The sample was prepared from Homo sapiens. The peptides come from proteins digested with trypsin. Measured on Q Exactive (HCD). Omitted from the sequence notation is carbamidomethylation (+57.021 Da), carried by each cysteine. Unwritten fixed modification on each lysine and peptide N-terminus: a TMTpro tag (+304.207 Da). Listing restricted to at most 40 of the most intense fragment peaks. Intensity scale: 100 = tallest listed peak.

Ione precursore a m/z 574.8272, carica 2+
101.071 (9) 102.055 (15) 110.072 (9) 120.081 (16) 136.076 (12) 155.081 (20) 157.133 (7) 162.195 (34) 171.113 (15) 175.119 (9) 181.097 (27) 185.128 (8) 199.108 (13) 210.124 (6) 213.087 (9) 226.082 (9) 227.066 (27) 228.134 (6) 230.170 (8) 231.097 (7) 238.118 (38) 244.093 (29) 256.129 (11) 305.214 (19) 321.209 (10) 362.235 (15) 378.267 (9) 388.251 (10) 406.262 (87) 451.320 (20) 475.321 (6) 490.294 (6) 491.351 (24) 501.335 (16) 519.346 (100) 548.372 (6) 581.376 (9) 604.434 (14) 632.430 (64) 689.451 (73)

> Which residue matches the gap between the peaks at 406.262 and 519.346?
The two peaks differ by 113.084; this matches leucine or isoleucine (L/I), residue mass 113.084.

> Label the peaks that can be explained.
406.262 b1; 519.346 b2; 632.430 b3; 689.451 b4; 244.093 y2-H2O; 501.335 b2-H2O; 378.267 a1; 491.351 a2; 604.434 a3; 155.081 int GP; 171.113 int LG; 181.097 int PT-H2O; 199.108 int PT; 213.087 int TE-H2O; 231.097 int TE; 238.118 int GPT-H2O; 256.129 int GPT; 102.055 E immonium; 305.214 intact tag

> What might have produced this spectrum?
TILGPTEN
Chance of being right: 85%

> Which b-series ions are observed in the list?
b1, b2, b3 and b4.

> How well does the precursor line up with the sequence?
Compared with the calculated m/z (574.8277), the error amounts to -1.0 ppm.

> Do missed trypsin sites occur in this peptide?
Zero missed sites.